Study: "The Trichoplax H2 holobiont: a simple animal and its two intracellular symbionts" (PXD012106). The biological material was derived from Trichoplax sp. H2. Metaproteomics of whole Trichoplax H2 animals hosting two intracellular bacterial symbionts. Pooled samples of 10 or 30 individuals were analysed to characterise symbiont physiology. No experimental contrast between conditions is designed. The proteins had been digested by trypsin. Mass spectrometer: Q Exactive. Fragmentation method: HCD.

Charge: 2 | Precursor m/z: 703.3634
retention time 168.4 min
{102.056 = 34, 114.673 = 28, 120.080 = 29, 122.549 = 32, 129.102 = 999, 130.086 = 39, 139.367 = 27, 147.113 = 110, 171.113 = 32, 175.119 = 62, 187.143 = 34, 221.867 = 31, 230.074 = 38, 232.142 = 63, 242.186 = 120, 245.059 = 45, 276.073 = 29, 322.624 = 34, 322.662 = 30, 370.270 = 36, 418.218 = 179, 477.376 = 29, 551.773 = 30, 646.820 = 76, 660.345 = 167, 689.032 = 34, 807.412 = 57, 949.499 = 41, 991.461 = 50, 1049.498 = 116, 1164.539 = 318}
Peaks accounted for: 102.056 (imm(E)), 120.080 (imm(F)), 175.119 (y1), 232.142 (y2), 242.186 (b2), 418.218 (y3), 646.820 (y10++), 660.345 (y5), 807.412 (y6), 1164.539 (y9)
Top hit: LKDNQFLEWGR, probability 99%
Modified residues: none | Chemical formula: C64H96N18O18 | Mass error: -2.0 ppm | Intensity explained: 37% | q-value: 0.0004 | Source protein: MAGUK p55 subfamily member 2 (TRIADDRAFT_63748, B3RRY4) | Residues the ladder does not order: D3-Q5, L7-E8